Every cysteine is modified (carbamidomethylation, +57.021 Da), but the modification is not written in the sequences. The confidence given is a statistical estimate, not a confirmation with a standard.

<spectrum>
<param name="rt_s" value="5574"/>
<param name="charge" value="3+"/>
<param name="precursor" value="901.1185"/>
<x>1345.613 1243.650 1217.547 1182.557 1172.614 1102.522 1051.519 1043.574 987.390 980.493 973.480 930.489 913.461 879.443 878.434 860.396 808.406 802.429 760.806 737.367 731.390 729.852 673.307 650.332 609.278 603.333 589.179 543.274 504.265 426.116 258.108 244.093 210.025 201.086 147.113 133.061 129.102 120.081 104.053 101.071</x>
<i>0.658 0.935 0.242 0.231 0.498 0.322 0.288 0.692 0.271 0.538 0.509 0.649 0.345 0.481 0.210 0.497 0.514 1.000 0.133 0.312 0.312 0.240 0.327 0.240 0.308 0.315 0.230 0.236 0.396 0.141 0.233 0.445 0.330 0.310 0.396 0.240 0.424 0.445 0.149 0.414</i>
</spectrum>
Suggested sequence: KLDGETTDLQ(deam)DQIAELQAQVDELK, 0.99
Molecular formula: C114H189N29O46 | Cleavages seen: 15 of 23 | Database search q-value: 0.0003 | Protein's organism: Mus musculus | Measured neutral mass: 2700.334 Da
Marked peaks: 101.071 = Imm-Q; 129.102 = y(1)-H2O; 147.113 = y(1); 201.086 = AE internal; 244.093 = DQ internal; 504.265 = y(4); 543.274 = b(5); 603.333 = y(5); 609.278 = b(11)++; 673.307 = b(12)++; 729.852 = b(13)++; 731.390 = y(6); 802.429 = y(7); 860.396 = b(8); 913.461 = y(8)-NH3; 930.489 = y(8); 973.480 = b(9); 1043.574 = y(9); 1102.522 = b(10); 1172.614 = y(10); 1217.547 = b(11); 1243.650 = y(11); 1345.613 = b(12)

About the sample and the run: The sample is from Mus musculus. The peptides result from digestion with trypsin. Run on Q Exactive HF.